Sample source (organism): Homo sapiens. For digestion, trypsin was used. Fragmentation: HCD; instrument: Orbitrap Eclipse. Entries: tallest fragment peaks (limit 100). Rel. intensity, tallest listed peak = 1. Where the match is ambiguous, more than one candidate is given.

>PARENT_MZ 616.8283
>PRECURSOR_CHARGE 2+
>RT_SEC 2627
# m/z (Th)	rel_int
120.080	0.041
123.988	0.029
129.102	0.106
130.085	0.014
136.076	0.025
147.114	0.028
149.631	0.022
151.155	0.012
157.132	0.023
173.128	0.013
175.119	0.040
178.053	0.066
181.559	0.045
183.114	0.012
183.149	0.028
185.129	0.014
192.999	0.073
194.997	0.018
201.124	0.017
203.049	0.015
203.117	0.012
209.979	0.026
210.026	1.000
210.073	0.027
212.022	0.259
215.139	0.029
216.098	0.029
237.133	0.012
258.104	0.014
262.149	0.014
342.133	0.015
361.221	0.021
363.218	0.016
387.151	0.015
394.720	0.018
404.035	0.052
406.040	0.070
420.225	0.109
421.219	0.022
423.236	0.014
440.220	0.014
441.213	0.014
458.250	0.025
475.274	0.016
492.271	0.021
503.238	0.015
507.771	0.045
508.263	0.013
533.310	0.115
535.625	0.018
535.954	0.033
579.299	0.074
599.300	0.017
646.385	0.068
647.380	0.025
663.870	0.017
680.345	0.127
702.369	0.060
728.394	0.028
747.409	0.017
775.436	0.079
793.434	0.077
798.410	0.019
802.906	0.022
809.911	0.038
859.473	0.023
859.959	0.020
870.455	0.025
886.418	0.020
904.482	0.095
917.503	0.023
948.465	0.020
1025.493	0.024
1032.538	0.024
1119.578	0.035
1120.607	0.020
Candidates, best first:
1) LSQEEILGSTR | confident
Modifications: none
Calculated monoisotopic mass: 1231.6408 Da
Error: +1.0 ppm
Explained intensity: 19%
Bond coverage: 9 of 10
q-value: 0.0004
Protein match: Kinesin light chain 4 (KLC4, Q9NSK0)
Position in protein: 17-27
Species: Homo sapiens
Fragment assignments: 173.128 is a2; 175.119 is y1; 183.114 is b2-H2O; 201.124 is b2; 420.225 is y4; 440.220 is b4-H2O; 507.771 is y9-H2O²⁺; 508.263 is y9-NH3²⁺; 533.310 is y5; 646.385 is y6; 775.436 is y7; 870.455 is b8; 904.482 is y8; 1032.538 is y9; 1119.578 is y10